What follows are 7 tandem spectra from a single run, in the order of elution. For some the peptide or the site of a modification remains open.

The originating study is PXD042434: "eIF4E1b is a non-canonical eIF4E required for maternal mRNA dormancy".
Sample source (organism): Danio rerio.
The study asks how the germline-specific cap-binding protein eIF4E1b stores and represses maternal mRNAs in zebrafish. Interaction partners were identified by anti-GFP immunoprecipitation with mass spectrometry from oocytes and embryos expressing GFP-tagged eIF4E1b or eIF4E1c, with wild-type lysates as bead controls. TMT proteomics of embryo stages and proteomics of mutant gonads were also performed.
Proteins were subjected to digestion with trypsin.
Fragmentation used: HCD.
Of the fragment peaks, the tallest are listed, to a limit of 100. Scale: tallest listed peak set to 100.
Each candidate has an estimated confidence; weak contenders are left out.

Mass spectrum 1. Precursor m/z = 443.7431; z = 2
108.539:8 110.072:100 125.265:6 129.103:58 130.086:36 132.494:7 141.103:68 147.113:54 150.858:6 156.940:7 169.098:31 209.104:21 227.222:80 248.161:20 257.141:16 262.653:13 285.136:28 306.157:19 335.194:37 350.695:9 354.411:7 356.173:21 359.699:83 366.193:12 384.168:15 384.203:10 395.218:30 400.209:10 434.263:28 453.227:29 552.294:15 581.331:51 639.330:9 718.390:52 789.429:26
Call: PAHFVSTK - very strong
Fragment assignments:
110.072	H immonium
129.103	y1-H2O
130.086	y1-NH3
141.103	a2
147.113	y1
169.098	b2
209.104	AH internal
248.161	y2
257.141	HF-CO internal
285.136	HF internal
306.157	b3
335.194	y3
350.695	y6-H2O²⁺
356.173	AHF internal
359.699	y6²⁺
384.203	HFV internal
395.218	y7²⁺
434.263	y4
453.227	b4
552.294	b5
581.331	y5
639.330	b6
718.390	y6
789.429	y7

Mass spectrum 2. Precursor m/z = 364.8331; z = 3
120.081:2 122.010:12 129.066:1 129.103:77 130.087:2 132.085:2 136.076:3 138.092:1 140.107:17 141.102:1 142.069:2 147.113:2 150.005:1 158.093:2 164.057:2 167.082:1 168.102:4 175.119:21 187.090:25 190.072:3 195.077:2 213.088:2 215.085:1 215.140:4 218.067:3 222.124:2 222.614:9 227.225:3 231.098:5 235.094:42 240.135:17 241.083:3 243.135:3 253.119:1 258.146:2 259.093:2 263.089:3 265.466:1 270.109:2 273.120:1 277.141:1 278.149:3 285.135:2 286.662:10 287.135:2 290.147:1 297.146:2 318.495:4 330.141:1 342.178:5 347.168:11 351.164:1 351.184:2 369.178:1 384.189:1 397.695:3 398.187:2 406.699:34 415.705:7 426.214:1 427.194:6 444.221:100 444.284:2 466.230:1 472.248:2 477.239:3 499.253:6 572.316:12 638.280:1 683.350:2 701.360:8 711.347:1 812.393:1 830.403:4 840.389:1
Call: C[+45.9877]LEEKPGDR - strong
Fragment assignments:
122.010	a1
158.093	y1-NH3
175.119	y1
215.140	LE-CO internal
222.614	y4²⁺
231.098	EE-CO internal
235.094	a2
240.135	EK-H2O internal
241.083	EE-H2O internal
243.135	LE internal
258.146	EK internal
259.093	EE internal
263.089	b2
270.109	PGD internal
273.120	y2-NH3
278.149	y5-NH3²⁺
286.662	y5²⁺
290.147	y2
330.141	y3-NH3
342.178	y6-H2O²⁺
347.168	y3
351.184	y6²⁺
406.699	y7-H2O²⁺
415.705	y7²⁺
426.214	y4-H2O
427.194	y4-NH3
444.221	y4
472.248	y8²⁺
572.316	y5
683.350	y6-H2O
701.360	y6
812.393	y7-H2O
830.403	y7

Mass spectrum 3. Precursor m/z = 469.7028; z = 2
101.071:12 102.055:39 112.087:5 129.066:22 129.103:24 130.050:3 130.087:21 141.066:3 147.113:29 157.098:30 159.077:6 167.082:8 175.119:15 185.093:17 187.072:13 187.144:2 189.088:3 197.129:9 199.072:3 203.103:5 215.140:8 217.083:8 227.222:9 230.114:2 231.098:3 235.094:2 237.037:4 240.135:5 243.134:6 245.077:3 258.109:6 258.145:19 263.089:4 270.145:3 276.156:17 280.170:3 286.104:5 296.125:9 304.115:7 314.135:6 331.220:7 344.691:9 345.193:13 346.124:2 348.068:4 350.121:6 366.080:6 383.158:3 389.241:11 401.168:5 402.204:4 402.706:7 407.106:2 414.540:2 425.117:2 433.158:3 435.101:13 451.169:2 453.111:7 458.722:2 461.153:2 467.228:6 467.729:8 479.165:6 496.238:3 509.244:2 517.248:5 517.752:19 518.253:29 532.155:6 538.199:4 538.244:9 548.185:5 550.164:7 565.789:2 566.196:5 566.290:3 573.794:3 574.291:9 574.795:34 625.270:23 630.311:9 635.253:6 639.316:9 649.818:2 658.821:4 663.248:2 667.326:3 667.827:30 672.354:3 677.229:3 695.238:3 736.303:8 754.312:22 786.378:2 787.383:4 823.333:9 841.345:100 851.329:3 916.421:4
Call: PSESC[+45.9877]LEK - strong
Fragment assignments:
102.055	E immonium
129.103	y1-H2O
130.087	y1-NH3
147.113	y1
157.098	a2
167.082	b2-H2O
185.093	b2
258.145	y2-H2O
276.156	y2
286.104	SES-H2O internal
296.125	b3-H2O
304.115	SES internal
314.135	b3
348.068	ESC[+45.9877]-H2O internal
350.121	SC[+45.9877]L internal
366.080	ESC[+45.9877] internal
383.158	b4-H2O
389.241	y3
401.168	b4
453.111	SESC[+45.9877] internal
479.165	ESC[+45.9877]L internal
532.155	b5-H2O
550.164	b5
625.270	y5
635.253	a6
663.248	b6
736.303	y6-H2O
754.312	y6
823.333	y7-H2O
841.345	y7

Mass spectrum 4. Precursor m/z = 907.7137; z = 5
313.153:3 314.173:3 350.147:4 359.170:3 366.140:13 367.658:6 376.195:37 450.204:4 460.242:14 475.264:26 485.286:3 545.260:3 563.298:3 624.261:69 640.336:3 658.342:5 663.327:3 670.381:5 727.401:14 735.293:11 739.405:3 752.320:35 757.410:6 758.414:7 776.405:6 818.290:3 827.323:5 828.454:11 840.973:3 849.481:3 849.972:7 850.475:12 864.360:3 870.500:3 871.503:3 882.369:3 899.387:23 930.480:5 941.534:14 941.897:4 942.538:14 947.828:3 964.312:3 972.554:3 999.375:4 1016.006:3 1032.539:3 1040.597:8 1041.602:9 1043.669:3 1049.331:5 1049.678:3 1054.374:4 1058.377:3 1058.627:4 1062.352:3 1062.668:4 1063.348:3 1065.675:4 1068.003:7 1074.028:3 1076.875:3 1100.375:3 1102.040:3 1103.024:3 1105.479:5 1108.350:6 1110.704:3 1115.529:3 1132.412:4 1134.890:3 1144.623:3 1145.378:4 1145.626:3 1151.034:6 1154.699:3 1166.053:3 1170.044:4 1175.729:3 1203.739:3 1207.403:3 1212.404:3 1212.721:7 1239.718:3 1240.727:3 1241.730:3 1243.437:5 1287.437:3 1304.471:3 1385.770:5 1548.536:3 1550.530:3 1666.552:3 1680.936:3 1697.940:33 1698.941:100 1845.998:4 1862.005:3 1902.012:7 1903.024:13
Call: GC[+45.9877]VPQSHLC[+45.9877]DGDEDC[+45.9877]KDGSDEEDC[+45.9877]GHQC[+45.9877]QEGQFQC[+45.9877]VSGGR isolated at M+1 - weak
Fragment assignments:
313.153	PQS internal
359.170	y4-NH3
367.658	y7-H2O²⁺
376.195	y4
450.204	y8²⁺
475.264	y5
563.298	PQSHL internal
624.261	y6
735.293	y7-NH3
752.320	y7
882.369	y8-NH3
899.387	y8
999.375	b9-H2O
1100.375	b20²⁺
1132.412	b10
1212.404	b32³⁺
1287.437	b12-NH3
1304.471	b12
1548.536	b14

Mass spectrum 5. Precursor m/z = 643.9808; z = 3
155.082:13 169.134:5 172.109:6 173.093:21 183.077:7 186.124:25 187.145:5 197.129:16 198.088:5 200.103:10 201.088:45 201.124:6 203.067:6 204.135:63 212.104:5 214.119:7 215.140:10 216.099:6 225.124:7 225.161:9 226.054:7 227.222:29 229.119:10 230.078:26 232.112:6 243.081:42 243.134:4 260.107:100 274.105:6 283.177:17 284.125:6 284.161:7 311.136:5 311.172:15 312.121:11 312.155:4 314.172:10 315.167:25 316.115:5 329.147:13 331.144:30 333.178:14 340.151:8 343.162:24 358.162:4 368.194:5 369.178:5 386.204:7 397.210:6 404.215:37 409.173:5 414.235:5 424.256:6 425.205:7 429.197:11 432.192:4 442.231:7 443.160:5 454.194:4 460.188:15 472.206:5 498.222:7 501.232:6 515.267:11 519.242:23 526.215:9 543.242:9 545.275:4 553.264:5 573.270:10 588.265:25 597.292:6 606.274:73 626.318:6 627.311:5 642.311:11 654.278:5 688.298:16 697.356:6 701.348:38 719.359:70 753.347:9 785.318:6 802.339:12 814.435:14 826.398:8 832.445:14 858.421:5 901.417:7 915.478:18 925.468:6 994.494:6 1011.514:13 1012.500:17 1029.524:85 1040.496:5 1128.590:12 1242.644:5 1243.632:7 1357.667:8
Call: no confident match

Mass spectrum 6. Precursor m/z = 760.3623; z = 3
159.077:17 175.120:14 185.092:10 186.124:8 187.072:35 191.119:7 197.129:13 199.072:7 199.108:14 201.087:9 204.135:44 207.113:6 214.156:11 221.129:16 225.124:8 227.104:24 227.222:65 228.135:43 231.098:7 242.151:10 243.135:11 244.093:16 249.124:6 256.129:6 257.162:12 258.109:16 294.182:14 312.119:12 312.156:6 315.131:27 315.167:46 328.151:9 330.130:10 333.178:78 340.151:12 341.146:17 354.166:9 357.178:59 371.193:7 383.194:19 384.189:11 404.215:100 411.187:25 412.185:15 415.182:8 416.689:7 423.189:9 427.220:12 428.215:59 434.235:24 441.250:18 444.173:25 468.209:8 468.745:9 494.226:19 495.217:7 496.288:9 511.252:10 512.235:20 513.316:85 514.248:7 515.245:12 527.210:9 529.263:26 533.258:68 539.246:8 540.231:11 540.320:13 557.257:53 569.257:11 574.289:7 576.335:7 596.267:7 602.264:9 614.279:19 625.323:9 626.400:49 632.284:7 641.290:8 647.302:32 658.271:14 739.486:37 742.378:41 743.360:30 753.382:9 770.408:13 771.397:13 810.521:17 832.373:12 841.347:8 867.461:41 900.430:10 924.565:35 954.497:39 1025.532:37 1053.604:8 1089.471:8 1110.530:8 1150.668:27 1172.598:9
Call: ADAPSAQMSFTFASPTEVFFK - very strong
Fragment assignments:
159.077	a2
187.072	b2
221.129	y3²⁺
258.109	b3
294.182	y2
434.235	y7²⁺
441.250	y3
468.745	y8-H2O²⁺
495.217	b6-H2O
540.320	y4
641.290	b7
753.382	y6-NH3
770.408	y6
841.347	b9-H2O
867.461	y7
954.497	y8
1025.532	y9
1089.471	b11-H2O
1172.598	y10

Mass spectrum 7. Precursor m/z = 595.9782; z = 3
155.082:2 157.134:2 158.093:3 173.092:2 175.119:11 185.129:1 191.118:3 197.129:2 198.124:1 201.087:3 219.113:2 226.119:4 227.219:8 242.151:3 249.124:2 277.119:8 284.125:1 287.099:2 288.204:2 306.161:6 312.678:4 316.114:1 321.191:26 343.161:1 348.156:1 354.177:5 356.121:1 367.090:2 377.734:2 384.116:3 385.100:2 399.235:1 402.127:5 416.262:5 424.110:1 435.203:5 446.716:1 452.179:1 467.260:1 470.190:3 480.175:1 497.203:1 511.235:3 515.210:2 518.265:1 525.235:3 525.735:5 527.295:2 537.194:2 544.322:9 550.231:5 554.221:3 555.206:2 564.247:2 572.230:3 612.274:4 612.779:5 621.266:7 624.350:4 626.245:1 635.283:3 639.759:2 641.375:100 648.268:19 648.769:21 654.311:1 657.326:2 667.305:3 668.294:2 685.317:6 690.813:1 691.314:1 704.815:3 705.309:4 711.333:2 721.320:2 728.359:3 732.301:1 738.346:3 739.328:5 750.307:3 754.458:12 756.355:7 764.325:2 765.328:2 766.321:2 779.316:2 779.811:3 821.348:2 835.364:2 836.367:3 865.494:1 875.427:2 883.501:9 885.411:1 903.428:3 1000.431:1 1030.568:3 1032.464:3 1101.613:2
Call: N[+0.9840]GNDLGLAFEIPQQLR - moderate or NGN[+0.9840]DLGLAFEIPQQLR - very weak
The site of the modification is ambiguous.
Fragment assignments for the leading candidate:
157.134	LA-CO internal
158.093	y1-NH3
175.119	y1
185.129	LA internal
191.118	AF-CO internal
198.124	PQ-CO internal
219.113	AF internal
226.119	PQ internal
242.151	QL internal
249.124	FE-CO internal
277.119	FE internal
287.099	b3
288.204	y2
312.678	y5-NH3²⁺
321.191	y5²⁺
343.161	NDL internal
348.156	AFE internal
354.177	PQQ internal
377.734	y6²⁺
384.116	b4-H2O
385.100	b4-NH3
399.235	y3-NH3
402.127	b4
416.262	y3
467.260	IPQQ internal
497.203	b5-H2O
515.210	b5
527.295	y4-NH3
544.322	y4
554.221	b6-H2O
555.206	b6-NH3
572.230	b6
624.350	y5-NH3
641.375	y5
657.326	a7
667.305	b7-H2O
668.294	b7-NH3
685.317	b7
728.359	a8
738.346	b8-H2O
739.328	b8-NH3
754.458	y6
756.355	b8
865.494	y7-H2O
875.427	a9
883.501	y7
885.411	b9-H2O
903.428	b9
1030.568	y8
1032.464	b10
1101.613	y9